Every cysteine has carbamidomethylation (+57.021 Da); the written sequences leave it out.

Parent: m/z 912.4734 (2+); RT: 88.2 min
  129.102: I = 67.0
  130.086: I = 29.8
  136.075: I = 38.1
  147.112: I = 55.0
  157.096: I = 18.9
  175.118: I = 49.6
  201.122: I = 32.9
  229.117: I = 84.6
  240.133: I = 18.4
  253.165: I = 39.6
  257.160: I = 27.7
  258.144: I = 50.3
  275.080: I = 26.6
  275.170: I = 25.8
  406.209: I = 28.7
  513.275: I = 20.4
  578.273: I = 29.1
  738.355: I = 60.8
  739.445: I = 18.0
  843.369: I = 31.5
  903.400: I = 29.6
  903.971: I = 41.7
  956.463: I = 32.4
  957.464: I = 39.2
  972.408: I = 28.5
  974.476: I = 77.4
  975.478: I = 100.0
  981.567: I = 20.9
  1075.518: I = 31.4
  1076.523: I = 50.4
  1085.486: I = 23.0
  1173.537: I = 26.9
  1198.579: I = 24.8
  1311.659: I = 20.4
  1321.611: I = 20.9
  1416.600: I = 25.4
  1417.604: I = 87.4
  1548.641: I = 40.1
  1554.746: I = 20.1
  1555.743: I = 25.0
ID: LRNELLLENYNNYR
P(correct): 99%
Could also be: none close
Modified residues: none; Molecular formula: C80H126N24O25; Precursor error: -0.2 ppm; Cleavages seen: 7 of 13; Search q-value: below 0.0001; Taxon: Sparus aurata
Fragment ions:
| m/z | ion |
|---|---|
| 175.12 | y1 |
| 253.17 | b2-NH3 |
| 136.08 | Y immonium |
| 843.37 | y6 |
| 972.41 | y7 |
| 1555.74 | y12 iso1 |
| 1198.58 | y9 |
| 1085.49 | y8 |
| 981.57 | b8 |
| 513.28 | b4 |
| 1311.66 | y10 |
| 1554.75 | y12 |
| 739.45 | b6 |
Probably co-isolated: RFGYVDFASEEDMQK, 2+, precursor 911.41. Ions: y1 147.11, y2 275.17, y3 406.21, b6 738.36, b8 956.46, b12 1416.60

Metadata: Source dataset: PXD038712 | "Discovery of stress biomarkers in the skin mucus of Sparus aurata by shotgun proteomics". Taxon: Sparus aurata. Conditions of this sample: material: skin mucus; treatment: hypoxia. The enzyme used for digestion was trypsin. Spectra were acquired on Q Exactive.